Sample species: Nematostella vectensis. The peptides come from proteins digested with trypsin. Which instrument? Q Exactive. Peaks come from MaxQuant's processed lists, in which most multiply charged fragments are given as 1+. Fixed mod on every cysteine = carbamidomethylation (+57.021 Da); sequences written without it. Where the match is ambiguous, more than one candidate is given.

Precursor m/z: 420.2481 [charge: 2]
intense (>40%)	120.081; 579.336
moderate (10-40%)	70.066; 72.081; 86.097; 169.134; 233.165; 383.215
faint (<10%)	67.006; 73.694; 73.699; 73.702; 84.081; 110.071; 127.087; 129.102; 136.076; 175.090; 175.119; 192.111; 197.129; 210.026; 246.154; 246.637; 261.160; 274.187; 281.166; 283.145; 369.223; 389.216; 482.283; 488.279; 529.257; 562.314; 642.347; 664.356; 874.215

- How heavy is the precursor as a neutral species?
  The calculation (m/z − 1.00728) × 2 returns 838.482 Da.

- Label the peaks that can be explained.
  y1 at 175.119; y2 at 246.154; y3 at 383.215; y4 at 482.283; y5 at 579.336; b2 at 261.160; y5-NH3 at 562.314; a2 at 233.165; internal-PV-CO at 169.134; internal-PV at 197.129; imm. P at 70.066; imm. V at 72.081; imm. L/I at 86.097; imm. H at 110.071; imm. F at 120.081

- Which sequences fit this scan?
  FLPVHAR
Certainty: 0.99
Next best: none close

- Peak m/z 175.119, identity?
  It is y1 at m/z 175.119: the last residue (R), charge 1+.

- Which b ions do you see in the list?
  b2.

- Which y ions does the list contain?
  y1, y2, y3, y4 and y5.

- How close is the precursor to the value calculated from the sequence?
  That is an error of +0.3 ppm, since the calculated m/z is 420.2480.